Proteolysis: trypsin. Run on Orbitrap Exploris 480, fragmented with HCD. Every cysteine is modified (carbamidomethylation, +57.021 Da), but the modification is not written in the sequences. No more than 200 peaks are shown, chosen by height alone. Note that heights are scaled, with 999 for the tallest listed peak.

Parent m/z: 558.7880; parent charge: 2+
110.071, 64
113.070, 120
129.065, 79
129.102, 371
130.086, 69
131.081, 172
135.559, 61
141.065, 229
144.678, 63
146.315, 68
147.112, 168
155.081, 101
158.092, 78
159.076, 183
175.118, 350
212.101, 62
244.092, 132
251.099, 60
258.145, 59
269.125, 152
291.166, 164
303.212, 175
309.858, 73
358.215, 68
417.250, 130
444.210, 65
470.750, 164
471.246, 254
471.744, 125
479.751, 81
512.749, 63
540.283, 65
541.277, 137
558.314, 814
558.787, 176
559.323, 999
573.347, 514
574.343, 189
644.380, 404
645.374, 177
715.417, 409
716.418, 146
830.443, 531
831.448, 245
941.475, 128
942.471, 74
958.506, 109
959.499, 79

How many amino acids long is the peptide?
The peptide has 11 residues.

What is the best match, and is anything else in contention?
- GTQDAAGVNKR, 99%

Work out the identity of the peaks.
int AG = 129.07, a2 = 131.08, b2-H2O = 141.07, y1-NH3 = 158.09, b2 = 159.08, y1 = 175.12, int QD = 244.09, b3-H2O = 269.13, y2 = 303.21, y7 2+ = 358.22, y3 = 417.25, y9-H2O 2+ = 470.75, y9-NH3 2+ = 471.25, y9-NH3 2+ 13C = 471.74, y9 2+ = 479.75, prec 2+ = 558.79, y5 = 573.35, y6 = 644.38, y7 = 715.42, y7 13C = 716.42, y8 = 830.44, y8 13C = 831.45, y9-NH3 = 941.48, y9-NH3 13C = 942.47, y9 = 958.51

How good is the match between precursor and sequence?
Calculated m/z 558.7914 implies an error of -6.2 ppm.

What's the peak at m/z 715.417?
The m/z 715.417 peak is y7, meaning the last 7 residues (AAGVNKR), charge 1+.

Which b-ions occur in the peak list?
b2.

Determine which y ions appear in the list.
y1, y2, y3, y5, y6, y7, y8 and y9.